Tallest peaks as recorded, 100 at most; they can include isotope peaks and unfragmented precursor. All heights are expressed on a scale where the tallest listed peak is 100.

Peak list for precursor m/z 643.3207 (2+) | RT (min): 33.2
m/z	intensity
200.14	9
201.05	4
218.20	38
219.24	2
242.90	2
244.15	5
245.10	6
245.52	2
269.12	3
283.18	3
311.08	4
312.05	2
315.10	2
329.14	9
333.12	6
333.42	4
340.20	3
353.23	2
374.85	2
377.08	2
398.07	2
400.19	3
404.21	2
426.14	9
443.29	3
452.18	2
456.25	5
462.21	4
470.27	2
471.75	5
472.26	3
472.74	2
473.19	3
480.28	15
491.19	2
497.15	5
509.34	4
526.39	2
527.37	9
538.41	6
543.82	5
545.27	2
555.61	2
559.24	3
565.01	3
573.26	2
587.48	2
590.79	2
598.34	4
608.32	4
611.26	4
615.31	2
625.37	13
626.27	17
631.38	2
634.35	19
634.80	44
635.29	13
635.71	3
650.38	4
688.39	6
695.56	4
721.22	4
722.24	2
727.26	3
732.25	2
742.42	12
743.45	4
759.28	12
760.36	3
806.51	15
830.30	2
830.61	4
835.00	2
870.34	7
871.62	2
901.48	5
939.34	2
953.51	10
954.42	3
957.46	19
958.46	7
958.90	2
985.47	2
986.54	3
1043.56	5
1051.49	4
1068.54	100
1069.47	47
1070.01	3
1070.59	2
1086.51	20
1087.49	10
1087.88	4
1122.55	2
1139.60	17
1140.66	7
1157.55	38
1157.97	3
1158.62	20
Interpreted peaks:
y2: 218.20
y3: 333.12
y4: 480.28
y6: 742.42
y8: 957.46
y9: 1086.51
y10: 1157.55
b2: 200.14
b3: 329.14
b7: 806.51
b8: 953.51
b9: 1068.54
b10: 1139.60
b5-NH3: 527.37
b9-NH3: 1051.49
b10-NH3: 1122.55
b6-H2O or y5-H2O: 625.37
y5-NH3 or b6-NH3: 626.27
p-H2O 2+: 634.35
y6 iso1: 743.45
b8 iso1: 954.42
y8 iso1: 958.46
b9 iso1: 1069.47
y9 iso1: 1087.49
b10 iso1: 1140.66
Rank 1: KAESQVYFDAK
Certainty: confident, 99%
Other candidates: none
Chemical formula: C58H88N14O19 | Mass error: -6.3 ppm | Source protein: 60S ribosomal protein L13a (AB1Y20_004092, A0AB34J6X0) | Residues: 160-170 | Organism: Prymnesium parvum

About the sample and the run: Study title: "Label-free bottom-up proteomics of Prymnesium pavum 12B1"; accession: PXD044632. Sampled organism(s): Prymnesium parvum. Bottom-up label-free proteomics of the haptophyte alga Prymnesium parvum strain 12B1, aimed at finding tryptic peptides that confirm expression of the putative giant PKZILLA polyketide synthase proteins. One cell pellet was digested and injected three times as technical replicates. Sample conditions: strain: 12B1; material: lyophilized cell pellet; extract: tryptic peptides (urea/SDS lysate). Digestion protease: trypsin. Measured on Orbitrap Fusion (CID). Fragment m/z values are accurate only to about 0.5.